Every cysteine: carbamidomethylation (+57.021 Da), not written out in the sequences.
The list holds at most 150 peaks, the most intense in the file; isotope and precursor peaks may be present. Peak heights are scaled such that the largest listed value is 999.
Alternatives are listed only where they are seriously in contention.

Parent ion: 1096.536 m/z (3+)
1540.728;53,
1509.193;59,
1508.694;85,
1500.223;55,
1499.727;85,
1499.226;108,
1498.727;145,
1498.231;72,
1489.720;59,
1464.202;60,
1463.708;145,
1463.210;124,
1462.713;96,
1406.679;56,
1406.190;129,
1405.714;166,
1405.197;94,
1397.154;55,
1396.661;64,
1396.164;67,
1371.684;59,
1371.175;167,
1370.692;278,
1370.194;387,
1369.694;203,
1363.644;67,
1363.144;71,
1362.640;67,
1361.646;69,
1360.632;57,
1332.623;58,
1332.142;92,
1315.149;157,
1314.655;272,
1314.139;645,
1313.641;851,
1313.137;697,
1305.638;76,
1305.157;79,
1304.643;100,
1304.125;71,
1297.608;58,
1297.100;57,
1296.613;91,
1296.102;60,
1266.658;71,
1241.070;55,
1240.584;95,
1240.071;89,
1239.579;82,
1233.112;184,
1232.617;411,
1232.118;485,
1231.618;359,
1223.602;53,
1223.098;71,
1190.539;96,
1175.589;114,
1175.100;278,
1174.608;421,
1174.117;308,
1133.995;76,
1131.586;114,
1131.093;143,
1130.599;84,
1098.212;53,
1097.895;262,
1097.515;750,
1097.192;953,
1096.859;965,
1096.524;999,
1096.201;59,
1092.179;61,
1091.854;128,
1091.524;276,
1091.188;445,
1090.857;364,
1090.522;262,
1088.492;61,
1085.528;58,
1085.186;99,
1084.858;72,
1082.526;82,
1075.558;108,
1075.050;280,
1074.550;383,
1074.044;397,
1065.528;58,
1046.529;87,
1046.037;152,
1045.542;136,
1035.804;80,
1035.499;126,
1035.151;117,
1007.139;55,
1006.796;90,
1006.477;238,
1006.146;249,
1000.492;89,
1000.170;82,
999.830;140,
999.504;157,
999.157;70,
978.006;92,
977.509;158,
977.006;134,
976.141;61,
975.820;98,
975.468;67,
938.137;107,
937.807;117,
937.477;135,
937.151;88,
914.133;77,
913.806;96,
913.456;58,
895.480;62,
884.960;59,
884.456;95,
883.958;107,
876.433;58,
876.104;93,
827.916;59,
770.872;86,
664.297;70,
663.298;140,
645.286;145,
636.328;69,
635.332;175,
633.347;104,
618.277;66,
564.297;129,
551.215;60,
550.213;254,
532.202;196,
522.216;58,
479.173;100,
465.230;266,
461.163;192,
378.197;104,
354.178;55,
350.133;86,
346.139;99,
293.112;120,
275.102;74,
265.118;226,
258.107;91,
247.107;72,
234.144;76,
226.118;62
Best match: EYADALYDSLGHSVLICDRDVFIAVSGSSK
Confidence in the match: high
Modified residues: only the fixed ones; Elemental formula: C144H223N37O49S; Calculated mass: 3286.5816 Da; Explained intensity: 57%; Measured neutral mass: 3286.586 Da
Peak assignments:
mz,ion
1313.641,y24++ 13C
1313.137,y24++
1314.139,y24++ 13C2
1232.118,y23++ 13C
1091.188,parent-H2O+++ 13C2
1174.608,y22++ 13C
1232.617,y23++ 13C2
1074.044,y20++
1370.194,y25++ 13C
1074.550,y20++ 13C
1090.857,parent-H2O+++ 13C
1231.618,y23++
1174.117,y22++
1075.050,y20++ 13C2
1370.692,y25++ 13C2
1175.100,y22++ 13C2
1091.524,parent-H2O+++ 13C3
465.230,y5
1090.522,parent-H2O+++
550.213,b5
265.118,a2
1369.694,y25++
532.202,b5-H2O
461.163,b4-H2O
1233.112,y23++ 13C3
635.332,y7
977.509,y18++ 13C
1046.037,y19++ 13C
1498.727,y28++ 13C
1463.708,y27++ 13C2
645.286,b6-H2O
1131.093,y21++ 13C
663.298,b6
1045.542,y19++
977.006,y18++
564.297,y6
1463.210,y27++ 13C
293.112,b2
1131.586,y21++ 13C2
1499.226,y28++ 13C2
1075.558,y20++ 13C3
883.958,y16++
378.197,y4
633.347,y12++
1304.643,y24-NH3++
479.173,b4
346.139,b3-H2O
1462.713,y27++
884.456,y16++ 13C
1405.197,y26++
978.006,y18++ 13C2
258.107,int ADA
770.872,y14++
350.133,int YAD
1499.727,y28++ 13C3
1130.599,y21++
234.144,y2
275.102,b2-H2O
1498.231,y28++
1223.098,y23-NH3++
1304.125,y24-H2O++
664.297,b6 13C
999.157,y28+++
895.480,y9
551.215,b5 13C
1464.202,y27++ 13C3
884.960,y16++ 13C2
1489.720,y28-NH3++
522.216,a5
1065.528,y20-NH3++
1223.602,y23-NH3++ 13C
1540.728,y14

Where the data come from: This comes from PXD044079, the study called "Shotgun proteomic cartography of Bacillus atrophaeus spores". The sample under study is from Bacillus atrophaeus ATCC 9372. Sample conditions: strain: ATCC 9372; material: spores; extract: SDS-PAGE single band, trypsin digest. Enzyme used for proteolysis: trypsin. Spectra from Q Exactive HF.